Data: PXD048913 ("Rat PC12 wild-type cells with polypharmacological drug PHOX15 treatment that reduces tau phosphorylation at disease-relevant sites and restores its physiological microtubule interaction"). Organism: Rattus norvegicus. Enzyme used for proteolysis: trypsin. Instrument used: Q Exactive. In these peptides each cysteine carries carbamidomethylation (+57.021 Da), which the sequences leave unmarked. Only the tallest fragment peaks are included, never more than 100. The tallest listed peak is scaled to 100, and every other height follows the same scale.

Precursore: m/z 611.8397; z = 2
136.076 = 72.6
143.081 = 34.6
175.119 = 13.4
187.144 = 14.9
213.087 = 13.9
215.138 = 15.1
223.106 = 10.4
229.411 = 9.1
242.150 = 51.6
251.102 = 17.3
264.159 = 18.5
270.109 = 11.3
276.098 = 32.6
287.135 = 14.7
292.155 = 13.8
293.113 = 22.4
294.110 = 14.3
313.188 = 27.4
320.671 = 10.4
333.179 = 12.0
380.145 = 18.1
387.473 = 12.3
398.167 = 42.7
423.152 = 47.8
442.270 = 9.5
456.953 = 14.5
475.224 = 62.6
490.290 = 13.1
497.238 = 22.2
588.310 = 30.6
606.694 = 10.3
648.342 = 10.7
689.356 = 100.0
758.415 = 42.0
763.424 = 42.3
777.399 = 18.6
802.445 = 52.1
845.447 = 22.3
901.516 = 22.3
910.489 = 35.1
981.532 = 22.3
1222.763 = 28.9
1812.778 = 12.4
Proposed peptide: [Carbamyl]-VVAFSSVTELK, probability 85%
PTMs: carbamylation on the N-terminus
Molecular formula: C55H91N13O18
Theoretical neutral mass: 1221.6605 Da
Intensity explained: 20%
Bond coverage: 5 of 10
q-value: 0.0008
Protein's organism: Rattus norvegicus
Order not shown by the fragments: S5-V7, T8-K11
Explained peaks: 143.081 b1, 242.150 b2, 313.188 b3, 490.290 y4, 763.424 y7, 910.489 y8, 981.532 y9